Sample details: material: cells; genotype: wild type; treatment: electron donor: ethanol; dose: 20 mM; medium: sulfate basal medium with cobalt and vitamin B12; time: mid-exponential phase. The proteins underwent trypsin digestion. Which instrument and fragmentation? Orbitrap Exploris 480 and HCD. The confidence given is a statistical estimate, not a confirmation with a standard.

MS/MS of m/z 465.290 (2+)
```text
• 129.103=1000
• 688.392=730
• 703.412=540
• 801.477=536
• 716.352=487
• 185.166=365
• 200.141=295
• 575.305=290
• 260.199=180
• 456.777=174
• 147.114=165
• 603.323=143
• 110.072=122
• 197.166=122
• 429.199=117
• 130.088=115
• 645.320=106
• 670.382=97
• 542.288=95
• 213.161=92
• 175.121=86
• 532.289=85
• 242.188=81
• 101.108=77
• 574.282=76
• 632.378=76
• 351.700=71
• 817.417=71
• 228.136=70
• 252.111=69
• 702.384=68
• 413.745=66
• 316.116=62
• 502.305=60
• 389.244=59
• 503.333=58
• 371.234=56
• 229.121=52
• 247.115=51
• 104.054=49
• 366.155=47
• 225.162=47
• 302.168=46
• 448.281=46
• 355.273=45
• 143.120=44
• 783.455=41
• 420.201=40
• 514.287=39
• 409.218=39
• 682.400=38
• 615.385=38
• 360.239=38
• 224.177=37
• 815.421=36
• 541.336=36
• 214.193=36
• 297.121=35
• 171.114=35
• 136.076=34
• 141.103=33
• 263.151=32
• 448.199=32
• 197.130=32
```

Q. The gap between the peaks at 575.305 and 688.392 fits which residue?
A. Observed difference: 113.087. Matching residue: leucine or isoleucine (L/I). Residue mass: 113.084.

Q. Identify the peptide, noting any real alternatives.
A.
1. KLIGEELK, 99%

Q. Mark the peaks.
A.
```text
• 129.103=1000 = y1-H2O
• 688.392=730 = y6
• 703.412=540 = ?
• 801.477=536 = y7
• 716.352=487 = ?
• 185.166=365 = ?
• 200.141=295 = ?
• 575.305=290 = y5
• 260.199=180 = y2
• 456.777=174 = precursor-NH3^2
• 147.114=165 = y1
• 603.323=143 = ?
• 110.072=122 = ?
• 197.166=122 = ?
• 429.199=117 = int. IGEE
• 130.088=115 = y1-NH3
• 645.320=106 = ?
• 670.382=97 = b6
• 542.288=95 = ?
• 213.161=92 = ?
• 175.121=86 = ?
• 532.289=85 = ?
• 242.188=81 = b2
• 101.108=77 = a1
• 574.282=76 = ?
• 632.378=76 = ?
• 351.700=71 = ?
• 817.417=71 = ?
• 228.136=70 = ?
• 252.111=69 = ?
• 702.384=68 = ?
• 413.745=66 = ?
• 316.116=62 = int. GEE
• 502.305=60 = ?
• 389.244=59 = y3
• 503.333=58 = ?
• 371.234=56 = y3-H2O
• 229.121=52 = ?
• 247.115=51 = ?
• 104.054=49 = ?
• 366.155=47 = ?
• 225.162=47 = b2-NH3
• 302.168=46 = ?
• 448.281=46 = ?
• 355.273=45 = b3
• 143.120=44 = ?
• 783.455=41 = ?
• 420.201=40 = ?
• 514.287=39 = ?
• 409.218=39 = ?
• 682.400=38 = ?
• 615.385=38 = ?
• 360.239=38 = ?
• 224.177=37 = b2-H2O
• 815.421=36 = ?
• 541.336=36 = b5
• 214.193=36 = a2
• 297.121=35 = ?
• 171.114=35 = ?
• 136.076=34 = ?
• 141.103=33 = ?
• 263.151=32 = ?
• 448.199=32 = ?
• 197.130=32 = ?
```

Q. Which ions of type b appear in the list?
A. b2, b3, b5 and b6.

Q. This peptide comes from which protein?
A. UDP-glucose 6-dehydrogenase (C3Y92_12650, A0A4P6I2H5, Solidesulfovibrio carbinolicus), residues 132 to 139.

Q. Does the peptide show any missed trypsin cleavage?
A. Yes; the enzyme missed 1, after K1.